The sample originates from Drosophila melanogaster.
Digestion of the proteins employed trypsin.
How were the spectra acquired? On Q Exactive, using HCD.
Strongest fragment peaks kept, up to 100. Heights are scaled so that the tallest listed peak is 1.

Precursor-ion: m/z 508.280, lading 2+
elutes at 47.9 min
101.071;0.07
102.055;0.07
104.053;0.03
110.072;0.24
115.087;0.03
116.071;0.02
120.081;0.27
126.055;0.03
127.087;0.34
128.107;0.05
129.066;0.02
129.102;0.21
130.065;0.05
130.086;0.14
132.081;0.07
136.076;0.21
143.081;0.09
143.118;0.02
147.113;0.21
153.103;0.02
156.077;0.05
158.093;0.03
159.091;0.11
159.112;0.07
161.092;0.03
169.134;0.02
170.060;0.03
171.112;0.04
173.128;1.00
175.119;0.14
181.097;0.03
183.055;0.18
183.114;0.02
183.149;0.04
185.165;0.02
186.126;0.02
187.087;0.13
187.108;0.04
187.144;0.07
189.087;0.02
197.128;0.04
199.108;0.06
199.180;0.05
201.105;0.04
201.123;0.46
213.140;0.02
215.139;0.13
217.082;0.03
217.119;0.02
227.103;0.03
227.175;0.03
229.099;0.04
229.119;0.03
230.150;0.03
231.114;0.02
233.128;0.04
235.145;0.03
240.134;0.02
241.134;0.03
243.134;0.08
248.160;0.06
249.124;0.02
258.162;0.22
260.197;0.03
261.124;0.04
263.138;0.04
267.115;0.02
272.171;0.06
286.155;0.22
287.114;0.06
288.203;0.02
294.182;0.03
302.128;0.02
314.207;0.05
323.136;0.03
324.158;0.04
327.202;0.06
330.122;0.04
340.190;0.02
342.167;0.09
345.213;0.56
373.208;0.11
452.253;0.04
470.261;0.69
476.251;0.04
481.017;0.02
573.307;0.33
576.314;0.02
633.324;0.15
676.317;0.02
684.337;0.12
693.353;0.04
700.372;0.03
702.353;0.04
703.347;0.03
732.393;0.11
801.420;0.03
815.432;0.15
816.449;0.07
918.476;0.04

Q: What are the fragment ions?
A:
y1	147.113
y2	248.160
y3	345.213
y4	476.251
y5	573.307
y6	702.353
y7	815.432
b2	201.123
b3	314.207
y1-H2O	129.102
y1-NH3	130.086
y2-H2O	230.150
y3-H2O	327.202
y6-H2O	684.337
b2-H2O	183.114
a2	173.128
immonium E	102.055
immonium M	104.053

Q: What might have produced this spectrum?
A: SLLEPMPTK - almost certain

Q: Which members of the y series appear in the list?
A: y1, y2, y3, y4, y5, y6 and y7.

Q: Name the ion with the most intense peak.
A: The peak at m/z 173.128 is assigned to a2, which represents the first 2 residues (SL), charge 1+, minus CO.

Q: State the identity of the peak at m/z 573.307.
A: The peak at m/z 573.307 is assigned to y5, which represents the last 5 residues (PMPTK), charge 1+.